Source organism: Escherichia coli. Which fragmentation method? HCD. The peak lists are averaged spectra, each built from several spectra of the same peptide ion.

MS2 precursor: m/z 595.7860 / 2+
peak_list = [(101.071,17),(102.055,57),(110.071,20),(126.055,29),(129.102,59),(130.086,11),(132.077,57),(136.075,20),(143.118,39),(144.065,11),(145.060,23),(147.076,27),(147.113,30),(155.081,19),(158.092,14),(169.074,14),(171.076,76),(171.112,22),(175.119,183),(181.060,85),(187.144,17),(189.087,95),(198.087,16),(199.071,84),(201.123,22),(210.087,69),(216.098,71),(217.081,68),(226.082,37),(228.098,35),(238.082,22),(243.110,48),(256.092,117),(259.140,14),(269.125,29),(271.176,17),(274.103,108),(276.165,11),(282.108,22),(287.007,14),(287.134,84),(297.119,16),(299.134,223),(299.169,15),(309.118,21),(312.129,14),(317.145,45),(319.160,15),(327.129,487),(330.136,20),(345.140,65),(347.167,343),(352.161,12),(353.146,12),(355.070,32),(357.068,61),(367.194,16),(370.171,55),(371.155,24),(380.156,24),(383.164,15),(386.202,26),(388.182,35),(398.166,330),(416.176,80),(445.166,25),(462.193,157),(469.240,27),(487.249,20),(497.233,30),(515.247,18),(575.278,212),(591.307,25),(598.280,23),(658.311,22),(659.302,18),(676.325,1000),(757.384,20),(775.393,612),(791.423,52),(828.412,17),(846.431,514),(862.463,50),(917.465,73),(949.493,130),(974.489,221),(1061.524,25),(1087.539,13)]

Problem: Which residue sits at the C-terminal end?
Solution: R = arginine.

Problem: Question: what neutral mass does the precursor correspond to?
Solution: 1189.557 Da, the result of (m/z minus 1.00728) times 2.

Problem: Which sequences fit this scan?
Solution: E[Oxidation]AGAAVTLDGDR (secure, 99%)

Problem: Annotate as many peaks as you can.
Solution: 143.118 int AV-CO | 158.092 y1-NH3 | 171.112 int AV | 175.119 y1 | 189.087 a2 | 199.071 b2-H2O | 201.123 int VT | 217.081 b2 | 256.092 b3-H2O | 274.103 b3 | 299.169 int GAAV | 317.145 a4 | 327.129 b4-H2O | 330.136 y3-NH3 | 345.140 b4 | 347.167 y3 | 388.182 a5 | 398.166 b5-H2O | 416.176 b5 | 445.166 y4-NH3 | 462.193 y4 | 487.249 a6 | 497.233 b6-H2O | 515.247 b6 | 575.278 y5 | 598.280 b7-H2O | 658.311 y6-H2O | 659.302 y6-NH3 | 676.325 y6 | 757.384 y7-H2O | 775.393 y7 | 828.412 y8-H2O | 846.431 y8 | 917.465 y9 | 974.489 y10

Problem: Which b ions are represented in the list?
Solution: b2, b3, b4, b5 and b6.

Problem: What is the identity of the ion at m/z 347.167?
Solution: That's y3 at m/z 347.167, in other words the last 3 residues (GDR), charge 1+.